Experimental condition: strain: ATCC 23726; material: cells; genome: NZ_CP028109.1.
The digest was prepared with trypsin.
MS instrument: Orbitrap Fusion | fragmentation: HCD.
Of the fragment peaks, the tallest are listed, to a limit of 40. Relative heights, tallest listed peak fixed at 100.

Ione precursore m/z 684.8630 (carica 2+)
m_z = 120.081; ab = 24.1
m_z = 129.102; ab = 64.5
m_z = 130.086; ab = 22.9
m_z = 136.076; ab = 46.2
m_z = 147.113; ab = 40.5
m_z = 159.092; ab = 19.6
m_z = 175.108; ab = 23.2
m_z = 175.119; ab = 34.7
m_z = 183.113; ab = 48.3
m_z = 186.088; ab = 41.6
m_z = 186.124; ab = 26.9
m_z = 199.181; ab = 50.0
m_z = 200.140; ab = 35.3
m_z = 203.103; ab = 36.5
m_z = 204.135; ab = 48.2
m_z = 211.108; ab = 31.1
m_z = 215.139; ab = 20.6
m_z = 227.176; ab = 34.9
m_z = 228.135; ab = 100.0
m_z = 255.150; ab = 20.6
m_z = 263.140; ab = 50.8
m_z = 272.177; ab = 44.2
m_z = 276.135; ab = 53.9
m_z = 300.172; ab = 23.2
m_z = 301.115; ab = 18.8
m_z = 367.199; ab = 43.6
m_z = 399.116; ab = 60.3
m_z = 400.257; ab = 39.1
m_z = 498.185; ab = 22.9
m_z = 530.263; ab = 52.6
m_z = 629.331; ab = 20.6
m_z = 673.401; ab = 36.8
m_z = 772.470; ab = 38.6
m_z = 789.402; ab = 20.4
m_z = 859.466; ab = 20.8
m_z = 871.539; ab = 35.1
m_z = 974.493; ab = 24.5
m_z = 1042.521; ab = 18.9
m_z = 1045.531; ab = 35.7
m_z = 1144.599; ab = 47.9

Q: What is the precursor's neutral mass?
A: 1367.711 Da. Working: subtract the proton mass 1.00728 from the m/z, then multiply by 2.

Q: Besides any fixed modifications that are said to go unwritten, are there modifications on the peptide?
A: The answer is no.

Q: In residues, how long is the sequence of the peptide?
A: 12 residues in total.

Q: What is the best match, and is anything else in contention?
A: LNVNADIVYYGK 99%

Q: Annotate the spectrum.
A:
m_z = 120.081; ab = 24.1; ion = unknown
m_z = 129.102; ab = 64.5; ion = y1-H2O+
m_z = 130.086; ab = 22.9; ion = y1-NH3+
m_z = 136.076; ab = 46.2; ion = immonium Y
m_z = 147.113; ab = 40.5; ion = y1+
m_z = 159.092; ab = 19.6; ion = unknown
m_z = 175.108; ab = 23.2; ion = unknown
m_z = 175.119; ab = 34.7; ion = unknown
m_z = 183.113; ab = 48.3; ion = unknown
m_z = 186.088; ab = 41.6; ion = unknown
m_z = 186.124; ab = 26.9; ion = y2-H2O+
m_z = 199.181; ab = 50.0; ion = unknown
m_z = 200.140; ab = 35.3; ion = a2+
m_z = 203.103; ab = 36.5; ion = unknown
m_z = 204.135; ab = 48.2; ion = y2+
m_z = 211.108; ab = 31.1; ion = b2-NH3+
m_z = 215.139; ab = 20.6; ion = unknown
m_z = 227.176; ab = 34.9; ion = unknown
m_z = 228.135; ab = 100.0; ion = b2+
m_z = 255.150; ab = 20.6; ion = unknown
m_z = 263.140; ab = 50.8; ion = unknown
m_z = 272.177; ab = 44.2; ion = unknown
m_z = 276.135; ab = 53.9; ion = unknown
m_z = 300.172; ab = 23.2; ion = unknown
m_z = 301.115; ab = 18.8; ion = int NAD
m_z = 367.199; ab = 43.6; ion = y3+
m_z = 399.116; ab = 60.3; ion = unknown
m_z = 400.257; ab = 39.1; ion = unknown
m_z = 498.185; ab = 22.9; ion = unknown
m_z = 530.263; ab = 52.6; ion = y4+
m_z = 629.331; ab = 20.6; ion = y5+
m_z = 673.401; ab = 36.8; ion = unknown
m_z = 772.470; ab = 38.6; ion = unknown
m_z = 789.402; ab = 20.4; ion = unknown
m_z = 859.466; ab = 20.8; ion = unknown
m_z = 871.539; ab = 35.1; ion = unknown
m_z = 974.493; ab = 24.5; ion = unknown
m_z = 1042.521; ab = 18.9; ion = y9+
m_z = 1045.531; ab = 35.7; ion = unknown
m_z = 1144.599; ab = 47.9; ion = unknown

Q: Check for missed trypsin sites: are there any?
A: None present.

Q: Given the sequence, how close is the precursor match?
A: Using the theoretical m/z of 684.8615, one obtains an error of +2.1 ppm.

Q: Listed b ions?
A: b2.

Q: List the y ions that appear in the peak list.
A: y1, y2, y3, y4, y5 and y9.